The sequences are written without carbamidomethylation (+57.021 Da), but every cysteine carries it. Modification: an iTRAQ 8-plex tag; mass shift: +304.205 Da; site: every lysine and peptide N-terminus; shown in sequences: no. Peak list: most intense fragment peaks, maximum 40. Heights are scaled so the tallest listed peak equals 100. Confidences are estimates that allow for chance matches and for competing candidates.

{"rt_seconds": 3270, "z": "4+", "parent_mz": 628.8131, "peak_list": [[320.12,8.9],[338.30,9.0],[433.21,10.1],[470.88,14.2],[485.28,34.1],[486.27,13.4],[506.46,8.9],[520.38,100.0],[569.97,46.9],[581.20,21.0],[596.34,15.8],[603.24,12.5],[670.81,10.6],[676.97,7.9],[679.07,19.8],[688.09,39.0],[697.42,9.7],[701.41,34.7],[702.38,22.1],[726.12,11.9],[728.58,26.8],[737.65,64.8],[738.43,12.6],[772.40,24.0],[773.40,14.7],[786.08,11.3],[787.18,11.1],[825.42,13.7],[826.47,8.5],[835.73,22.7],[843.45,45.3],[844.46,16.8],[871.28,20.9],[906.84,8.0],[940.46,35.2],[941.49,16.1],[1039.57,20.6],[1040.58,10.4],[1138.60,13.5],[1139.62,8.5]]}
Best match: AGYTDQVVIGM(ox)DVAASEFYR
Posterior probability: 99%
Molecular formula: C104[13C]7H170N27[15N]O36S | Theoretical neutral mass: 2511.2258 Da | Error: -1.0 ppm | Share of listed intensity explained: 86% | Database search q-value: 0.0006 | Observed mass: 2511.223 Da | Residues whose order the peaks leave open: A1-G2, D5-Q6, I9-G10, M11-D12, S16-E17, Y19-R20
Peak annotations:
320.12	y2-H2O
338.30	y2
433.21	b2
470.88	b6^2+
485.28	y3
486.27	y3 M+1
520.38	b7^2+
569.97	b8^2+
596.34	b3
603.24	y10^2+
679.07	y12-H2O^2+
688.09	y12^2+
697.42	b4
701.41	y5
728.58	b11^2+ or y13-H2O^2+
737.65	y13^2+
772.40	y6
773.40	y6 M+1
786.08	b12^2+
825.42	y7-H2O
826.47	y7-H2O M+1
835.73	b13^2+
843.45	y7
844.46	y7 M+1
871.28	b14^2+
906.84	b15^2+
940.46	b6
941.49	b6 M+1
1039.57	b7
1138.60	b8
1139.62	b8 M+1

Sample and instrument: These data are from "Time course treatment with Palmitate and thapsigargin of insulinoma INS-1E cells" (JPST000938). The biological source of the sample is Rattus rattus. Sample conditions: material: INS-1E insulinoma cells; strain: INS-1E. Enzymatic digestion was performed using trypsin. Acquisition details: instrument LTQ Orbitrap Velos, fragmentation CID. Low-resolution MS/MS; allow 0.5 m/z on fragment masses.